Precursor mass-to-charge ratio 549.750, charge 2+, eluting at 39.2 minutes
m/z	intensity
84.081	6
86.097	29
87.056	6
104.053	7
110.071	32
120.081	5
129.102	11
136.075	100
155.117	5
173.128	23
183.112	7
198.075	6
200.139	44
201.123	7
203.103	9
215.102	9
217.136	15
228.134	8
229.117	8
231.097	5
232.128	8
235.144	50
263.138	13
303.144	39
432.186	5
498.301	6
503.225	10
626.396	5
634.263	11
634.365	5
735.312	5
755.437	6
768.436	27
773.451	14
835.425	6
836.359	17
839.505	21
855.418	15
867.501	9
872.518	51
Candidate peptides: {"VYTTMAEHF": "99%"}
Elemental formula: C50H71N11O15S; Explained intensity: 46%; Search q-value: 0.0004; Source protein: Tetraspanin-1 (TSPAN1, O60635); Location: 109-117; Species: Homo sapiens; Order not shown by the fragments: V1-Y2, H8-F9
Fragment annotation: 104.053 M immonium, 110.071 H immonium, 120.081 F immonium, 136.075 Y immonium, 203.103 int TT, 235.144 a2, 263.138 b2, 303.144 y2, 432.186 y3, 503.225 y4, 634.263 y5, 735.312 y6, 836.359 y7

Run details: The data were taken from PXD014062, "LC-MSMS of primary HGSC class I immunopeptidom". The specimen is from Homo sapiens. Conditions of this sample: material: ovarian tumor tissue; clinical group: high-grade serous ovarian carcinoma; extract: MHC class I immunoprecipitated peptides (W6/32). Digestion: none; peptides measured without protease treatment. Which instrument? Q Exactive HF.